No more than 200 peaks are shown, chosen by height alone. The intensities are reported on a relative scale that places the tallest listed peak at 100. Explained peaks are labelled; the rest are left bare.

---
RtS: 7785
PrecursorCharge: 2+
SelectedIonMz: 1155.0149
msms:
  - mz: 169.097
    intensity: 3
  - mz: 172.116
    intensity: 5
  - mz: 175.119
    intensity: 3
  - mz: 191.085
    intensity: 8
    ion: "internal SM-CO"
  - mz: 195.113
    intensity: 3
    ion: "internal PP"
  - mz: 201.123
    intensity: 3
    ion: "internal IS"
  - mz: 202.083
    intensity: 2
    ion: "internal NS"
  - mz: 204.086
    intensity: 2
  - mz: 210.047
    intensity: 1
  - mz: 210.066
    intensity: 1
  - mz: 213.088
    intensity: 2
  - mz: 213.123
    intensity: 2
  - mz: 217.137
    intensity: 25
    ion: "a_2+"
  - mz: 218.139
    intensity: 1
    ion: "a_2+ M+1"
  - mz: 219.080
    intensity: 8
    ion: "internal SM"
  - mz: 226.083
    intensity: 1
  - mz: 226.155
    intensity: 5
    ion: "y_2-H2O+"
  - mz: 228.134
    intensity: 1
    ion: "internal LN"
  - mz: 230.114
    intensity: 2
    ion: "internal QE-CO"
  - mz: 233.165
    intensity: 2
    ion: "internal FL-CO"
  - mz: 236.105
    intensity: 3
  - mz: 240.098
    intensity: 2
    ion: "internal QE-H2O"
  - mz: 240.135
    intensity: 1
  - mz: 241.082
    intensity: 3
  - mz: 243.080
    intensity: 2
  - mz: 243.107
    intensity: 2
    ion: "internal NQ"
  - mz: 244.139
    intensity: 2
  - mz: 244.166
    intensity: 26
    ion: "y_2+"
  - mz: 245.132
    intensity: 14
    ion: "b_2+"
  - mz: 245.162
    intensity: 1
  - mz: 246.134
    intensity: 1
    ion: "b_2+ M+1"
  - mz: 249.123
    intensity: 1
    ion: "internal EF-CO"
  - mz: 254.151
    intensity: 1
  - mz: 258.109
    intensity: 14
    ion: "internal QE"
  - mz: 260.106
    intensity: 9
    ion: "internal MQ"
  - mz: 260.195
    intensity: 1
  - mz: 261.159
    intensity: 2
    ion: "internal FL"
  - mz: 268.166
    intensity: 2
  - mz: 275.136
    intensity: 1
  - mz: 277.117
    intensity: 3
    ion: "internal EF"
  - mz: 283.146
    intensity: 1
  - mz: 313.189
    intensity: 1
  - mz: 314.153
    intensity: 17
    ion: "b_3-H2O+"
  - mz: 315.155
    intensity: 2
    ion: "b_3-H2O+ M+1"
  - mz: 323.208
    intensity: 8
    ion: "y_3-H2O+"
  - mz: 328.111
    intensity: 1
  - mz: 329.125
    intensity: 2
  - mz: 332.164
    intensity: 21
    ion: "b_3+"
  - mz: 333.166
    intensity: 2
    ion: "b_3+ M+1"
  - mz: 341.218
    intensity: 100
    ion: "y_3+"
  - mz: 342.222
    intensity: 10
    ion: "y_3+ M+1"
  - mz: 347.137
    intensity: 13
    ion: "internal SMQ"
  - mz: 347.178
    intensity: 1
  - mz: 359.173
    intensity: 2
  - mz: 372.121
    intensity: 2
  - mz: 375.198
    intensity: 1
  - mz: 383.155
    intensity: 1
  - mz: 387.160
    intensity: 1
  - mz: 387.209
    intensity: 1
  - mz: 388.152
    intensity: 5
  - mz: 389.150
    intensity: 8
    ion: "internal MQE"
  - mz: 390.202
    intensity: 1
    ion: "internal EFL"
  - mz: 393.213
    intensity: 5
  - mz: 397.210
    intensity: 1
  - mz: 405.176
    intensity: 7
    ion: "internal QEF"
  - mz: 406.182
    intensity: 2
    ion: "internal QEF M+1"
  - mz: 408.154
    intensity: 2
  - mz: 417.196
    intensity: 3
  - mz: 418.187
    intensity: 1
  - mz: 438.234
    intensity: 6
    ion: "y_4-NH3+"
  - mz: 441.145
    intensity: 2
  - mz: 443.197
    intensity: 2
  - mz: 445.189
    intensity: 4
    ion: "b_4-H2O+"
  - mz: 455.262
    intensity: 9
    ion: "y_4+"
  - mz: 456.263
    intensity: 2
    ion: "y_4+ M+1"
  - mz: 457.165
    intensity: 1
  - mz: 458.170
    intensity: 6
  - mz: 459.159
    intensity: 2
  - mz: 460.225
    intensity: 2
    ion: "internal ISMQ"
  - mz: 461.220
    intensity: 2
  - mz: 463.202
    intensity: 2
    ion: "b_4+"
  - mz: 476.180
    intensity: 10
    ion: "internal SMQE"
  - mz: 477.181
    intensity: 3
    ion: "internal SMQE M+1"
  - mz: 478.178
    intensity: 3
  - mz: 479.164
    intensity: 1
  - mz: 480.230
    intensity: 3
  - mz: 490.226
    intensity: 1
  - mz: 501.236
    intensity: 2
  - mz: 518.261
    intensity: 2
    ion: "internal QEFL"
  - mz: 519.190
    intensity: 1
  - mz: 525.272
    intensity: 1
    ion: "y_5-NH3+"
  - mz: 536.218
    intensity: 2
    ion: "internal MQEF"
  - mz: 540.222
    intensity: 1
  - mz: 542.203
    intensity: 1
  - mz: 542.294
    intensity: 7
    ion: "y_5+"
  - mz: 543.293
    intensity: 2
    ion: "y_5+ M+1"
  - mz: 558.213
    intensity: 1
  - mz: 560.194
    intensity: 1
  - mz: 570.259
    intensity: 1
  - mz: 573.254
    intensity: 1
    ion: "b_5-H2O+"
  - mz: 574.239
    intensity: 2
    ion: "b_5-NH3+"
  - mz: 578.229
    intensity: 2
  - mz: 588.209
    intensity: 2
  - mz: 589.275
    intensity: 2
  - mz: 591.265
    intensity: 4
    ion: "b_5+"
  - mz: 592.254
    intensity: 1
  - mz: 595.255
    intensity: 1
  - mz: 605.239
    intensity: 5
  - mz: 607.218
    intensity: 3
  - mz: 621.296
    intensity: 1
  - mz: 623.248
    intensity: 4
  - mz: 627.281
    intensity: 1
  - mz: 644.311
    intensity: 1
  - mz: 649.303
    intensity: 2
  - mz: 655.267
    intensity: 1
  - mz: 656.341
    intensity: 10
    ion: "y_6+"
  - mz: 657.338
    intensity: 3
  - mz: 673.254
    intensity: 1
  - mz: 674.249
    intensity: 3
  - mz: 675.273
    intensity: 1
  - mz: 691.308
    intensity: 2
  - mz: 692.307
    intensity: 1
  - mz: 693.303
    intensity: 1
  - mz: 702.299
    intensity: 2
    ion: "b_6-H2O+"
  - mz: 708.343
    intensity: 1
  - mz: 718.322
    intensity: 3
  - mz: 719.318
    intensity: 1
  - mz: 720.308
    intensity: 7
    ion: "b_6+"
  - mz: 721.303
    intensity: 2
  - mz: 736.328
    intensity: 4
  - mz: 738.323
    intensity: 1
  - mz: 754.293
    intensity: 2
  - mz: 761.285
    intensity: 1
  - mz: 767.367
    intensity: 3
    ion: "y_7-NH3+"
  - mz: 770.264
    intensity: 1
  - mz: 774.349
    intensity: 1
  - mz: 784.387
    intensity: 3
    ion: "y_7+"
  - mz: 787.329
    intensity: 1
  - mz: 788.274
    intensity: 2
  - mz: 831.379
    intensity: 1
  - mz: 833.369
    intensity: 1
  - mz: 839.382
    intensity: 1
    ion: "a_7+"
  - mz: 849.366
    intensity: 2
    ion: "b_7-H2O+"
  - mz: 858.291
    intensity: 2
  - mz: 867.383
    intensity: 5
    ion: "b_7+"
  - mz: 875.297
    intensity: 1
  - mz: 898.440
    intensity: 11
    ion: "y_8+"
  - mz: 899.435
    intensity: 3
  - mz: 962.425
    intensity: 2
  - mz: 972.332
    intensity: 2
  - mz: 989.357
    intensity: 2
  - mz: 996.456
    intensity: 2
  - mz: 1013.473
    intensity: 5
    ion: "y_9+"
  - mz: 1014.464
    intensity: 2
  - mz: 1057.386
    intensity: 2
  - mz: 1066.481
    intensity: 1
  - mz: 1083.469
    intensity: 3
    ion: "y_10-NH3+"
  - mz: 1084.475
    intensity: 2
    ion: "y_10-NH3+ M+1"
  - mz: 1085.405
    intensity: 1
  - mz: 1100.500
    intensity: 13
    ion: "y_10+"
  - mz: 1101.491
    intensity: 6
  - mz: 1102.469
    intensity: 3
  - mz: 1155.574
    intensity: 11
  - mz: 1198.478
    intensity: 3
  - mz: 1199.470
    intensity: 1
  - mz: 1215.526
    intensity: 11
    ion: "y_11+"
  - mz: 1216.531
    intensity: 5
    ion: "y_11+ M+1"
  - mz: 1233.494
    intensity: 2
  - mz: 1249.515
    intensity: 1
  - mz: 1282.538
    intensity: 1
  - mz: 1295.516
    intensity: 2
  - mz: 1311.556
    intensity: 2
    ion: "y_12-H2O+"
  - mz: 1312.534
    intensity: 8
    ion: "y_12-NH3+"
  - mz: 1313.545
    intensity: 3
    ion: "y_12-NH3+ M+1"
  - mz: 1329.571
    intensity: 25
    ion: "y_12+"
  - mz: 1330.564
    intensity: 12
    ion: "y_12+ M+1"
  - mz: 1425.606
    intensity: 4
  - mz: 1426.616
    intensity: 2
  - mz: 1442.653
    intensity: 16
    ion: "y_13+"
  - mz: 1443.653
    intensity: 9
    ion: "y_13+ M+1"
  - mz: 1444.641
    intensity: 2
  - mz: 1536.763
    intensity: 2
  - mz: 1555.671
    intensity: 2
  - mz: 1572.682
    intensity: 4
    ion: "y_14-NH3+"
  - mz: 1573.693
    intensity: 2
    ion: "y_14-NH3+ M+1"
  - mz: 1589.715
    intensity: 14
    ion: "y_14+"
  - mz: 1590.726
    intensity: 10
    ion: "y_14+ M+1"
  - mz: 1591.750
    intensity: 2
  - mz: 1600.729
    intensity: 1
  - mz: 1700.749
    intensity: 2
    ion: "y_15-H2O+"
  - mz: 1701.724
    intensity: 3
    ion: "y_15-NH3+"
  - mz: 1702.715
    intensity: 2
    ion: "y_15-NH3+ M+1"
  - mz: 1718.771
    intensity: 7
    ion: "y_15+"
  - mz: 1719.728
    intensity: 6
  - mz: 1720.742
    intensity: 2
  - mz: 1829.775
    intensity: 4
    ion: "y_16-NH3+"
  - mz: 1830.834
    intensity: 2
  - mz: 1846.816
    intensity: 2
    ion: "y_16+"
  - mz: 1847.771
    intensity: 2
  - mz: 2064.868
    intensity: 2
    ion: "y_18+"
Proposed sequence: MISMQEFLNDSDNQNSNPPK
Confidence: confident, 99%
Not ruled out: none in contention
PTMs: none | Theoretical neutral mass: 2308.0100 Da | Bonds covered: 17 of 19

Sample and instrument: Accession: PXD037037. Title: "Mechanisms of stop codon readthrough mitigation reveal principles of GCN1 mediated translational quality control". The study's record names Caenorhabditis elegans and Homo sapiens. Proteins were digested with trypsin. Instrument and fragmentation method: Q Exactive HF, HCD.